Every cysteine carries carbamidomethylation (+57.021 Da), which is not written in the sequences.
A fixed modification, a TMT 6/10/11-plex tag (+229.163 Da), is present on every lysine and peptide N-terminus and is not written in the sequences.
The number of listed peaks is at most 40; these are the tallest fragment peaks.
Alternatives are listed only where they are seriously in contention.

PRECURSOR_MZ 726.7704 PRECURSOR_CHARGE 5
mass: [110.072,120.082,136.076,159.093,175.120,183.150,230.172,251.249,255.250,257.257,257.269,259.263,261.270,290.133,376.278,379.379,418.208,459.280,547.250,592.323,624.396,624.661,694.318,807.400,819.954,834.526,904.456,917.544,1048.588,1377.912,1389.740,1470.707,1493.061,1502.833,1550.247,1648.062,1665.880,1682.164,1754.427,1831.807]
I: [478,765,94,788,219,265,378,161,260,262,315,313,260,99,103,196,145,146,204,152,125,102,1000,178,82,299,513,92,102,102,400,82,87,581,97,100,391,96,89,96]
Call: KNTDMHFGLYHSLFEWFNPIFEQDR
Confidence in the match: fairly high, 90%
Mods: only the fixed ones
Chemical formula: C164[13C]8H243N39[15N]2O44S
Calculated monoisotopic mass: 3628.7967 Da
Protein match: alpha-L-fucosidase (MGAL_10B060485, A0A8B6HR56)
Location: 417-441
Precursor neutral mass: 3628.816 Da
Order taken from the database: K1-D4, H6-G8, H11-N18, Q23-D24
Marked peaks: 175.120 y1, 418.208 y3, 547.250 y4, 694.318 y5, 807.400 y6, 904.456 y7, 917.544 b4, 459.280 b4++, 1048.588 b5, 1389.740 b8, 1502.833 b9, 1665.880 b10, 110.072 imm H, 120.082 imm F, 136.076 imm Y, 159.093 imm W, 230.172 cleaved tag

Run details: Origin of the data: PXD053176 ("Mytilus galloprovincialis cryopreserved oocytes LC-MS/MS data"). The sample is from Mytilus galloprovincialis. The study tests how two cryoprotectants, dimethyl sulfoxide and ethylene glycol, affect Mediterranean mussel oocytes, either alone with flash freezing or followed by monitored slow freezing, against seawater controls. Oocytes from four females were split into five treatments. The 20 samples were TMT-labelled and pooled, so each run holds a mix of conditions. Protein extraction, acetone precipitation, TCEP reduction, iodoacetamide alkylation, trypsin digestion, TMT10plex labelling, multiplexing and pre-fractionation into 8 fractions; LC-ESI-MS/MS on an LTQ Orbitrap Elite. The sample: material: oocytes; multiplexed conditions: seawater control, DMSO 1.5 M, ethylene glycol 1.5 M, each cryoprotectant with flash freezing or monitored slow freezing; fraction: 8. Peptides were generated by digestion with trypsin. The mass spectrometer was LTQ Orbitrap Elite.